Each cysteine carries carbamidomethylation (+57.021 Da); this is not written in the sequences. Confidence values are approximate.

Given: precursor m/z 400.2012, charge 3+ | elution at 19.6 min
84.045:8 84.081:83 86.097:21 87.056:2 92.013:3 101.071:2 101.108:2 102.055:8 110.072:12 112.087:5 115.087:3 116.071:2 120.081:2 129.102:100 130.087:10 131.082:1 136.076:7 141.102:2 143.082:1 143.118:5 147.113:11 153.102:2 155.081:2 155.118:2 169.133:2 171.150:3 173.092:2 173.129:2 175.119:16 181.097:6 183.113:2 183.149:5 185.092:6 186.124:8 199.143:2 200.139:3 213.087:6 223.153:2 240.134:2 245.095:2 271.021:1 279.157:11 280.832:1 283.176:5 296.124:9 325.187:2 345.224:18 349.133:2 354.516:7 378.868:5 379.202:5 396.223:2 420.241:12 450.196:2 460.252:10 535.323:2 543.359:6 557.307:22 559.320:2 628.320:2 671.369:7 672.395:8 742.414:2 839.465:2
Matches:
1. M(+15.99)PDPGKPDGIR | 0.99
Modifications: oxidation on M1
Chemical formula: C50H83N15O17S
Monoisotopic mass: 1197.5812 Da
Precursor mass error: +0.5 ppm
Backbone bonds with an ion: 7 of 10
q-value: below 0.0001
From protein: ABC transporter domain-containing protein (PANT1444_LOCUS4614, A0A7S0E6W2)
Measured neutral mass: 1197.582 Da
Matched peaks: imm K-NH3 at 84.081 | y5 at 557.307 | imm L/I at 86.097 | y3 at 345.224 | y1 at 175.119 | y8(2+) at 420.241 | y5(2+) at 279.157 | y4 at 460.252 | b3-CH4SO at 296.124 | b2-CH4SO at 181.097 | precursor-CH4SO(3+) isotope at 379.202 | internal-PGK at 283.176 | imm R-NH3 at 112.087 | precursor-CH4SO(3+) at 378.868 | b2 at 245.095 | b5-CH4SO at 450.196 | imm K at 101.108 | y7 at 742.414 | y8 at 839.465

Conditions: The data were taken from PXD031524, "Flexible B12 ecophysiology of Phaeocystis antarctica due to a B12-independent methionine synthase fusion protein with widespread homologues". The sample was sourced from Phaeocystis antarctica. Digest: trypsin. The measurements were made on Q Exactive.